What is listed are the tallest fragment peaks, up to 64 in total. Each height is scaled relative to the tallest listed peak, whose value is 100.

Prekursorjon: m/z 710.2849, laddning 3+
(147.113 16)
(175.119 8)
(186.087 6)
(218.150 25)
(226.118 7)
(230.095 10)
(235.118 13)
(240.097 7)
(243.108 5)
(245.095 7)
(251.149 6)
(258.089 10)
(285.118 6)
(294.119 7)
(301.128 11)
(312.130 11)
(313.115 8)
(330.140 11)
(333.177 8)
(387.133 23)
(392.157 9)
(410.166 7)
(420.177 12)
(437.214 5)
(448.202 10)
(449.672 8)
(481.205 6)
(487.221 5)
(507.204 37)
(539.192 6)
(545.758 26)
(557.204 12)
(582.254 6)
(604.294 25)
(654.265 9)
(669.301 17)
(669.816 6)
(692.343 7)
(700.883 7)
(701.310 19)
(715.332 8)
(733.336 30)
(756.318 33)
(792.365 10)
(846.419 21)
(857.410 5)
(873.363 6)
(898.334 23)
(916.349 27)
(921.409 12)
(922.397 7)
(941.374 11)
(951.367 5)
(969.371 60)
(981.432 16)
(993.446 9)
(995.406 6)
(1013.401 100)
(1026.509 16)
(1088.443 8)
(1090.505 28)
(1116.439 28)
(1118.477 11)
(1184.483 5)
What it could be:
1) LHGEGC(+57.02)EDAFPC(+57.02)SSTC(+57.02)SSK | 99%
Modified residues: carbamidomethylation on C6, carbamidomethylation on C12 and carbamidomethylation on C16 | Mass error: +1.5 ppm | Explained intensity: 45% | Cleavages seen: 12 of 18 | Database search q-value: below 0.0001 | From protein: Inositol polyphosphate-4-phosphatase type I A (Inpp4a, Q9EPW0) | Position in protein: 555-573 | Organism: Mus musculus | Order not shown by the fragments: L1-H2, G3-E4, G5-C6, C16-S18
Identified fragments: 147.113: y1, 481.205: y4, 582.254: y5, 756.318: y7, 916.349: y8, 1013.401: y9, 507.204: y9^2, 251.149: b2, 437.214: b4, 654.265: b6, 392.157: b7^2, 898.334: b8, 449.672: b8^2, 969.371: b9, 1116.439: b10, 951.367: b9-H2O, 941.374: a9, 1088.443: a10, 230.095: internal PC(+57.02)-CO, 258.089: internal PC(+57.02)
Looks chimeric with: QGGSPM(+15.99)IEGVDDAK (2+, m/z 710.33): 186.087: b2, 218.150: y2, 243.108: b3, 330.140: b4, 333.177: y3, 448.202: y4, 604.294: y6, 733.336: y7, 846.419: y8, 1090.505: y10

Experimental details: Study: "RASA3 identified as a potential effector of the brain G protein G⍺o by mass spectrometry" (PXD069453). The sample material stems from Mus musculus. Recorded for this sample: material: whole brain lysate immunoprecipitate; treatment: anti-Gαo IP, GDP; dose: 100 µM nucleotide; extract: gel plug in-gel tryptic digest. The peptides come from proteins digested with trypsin. Mass spectrometer used: Q Exactive Plus.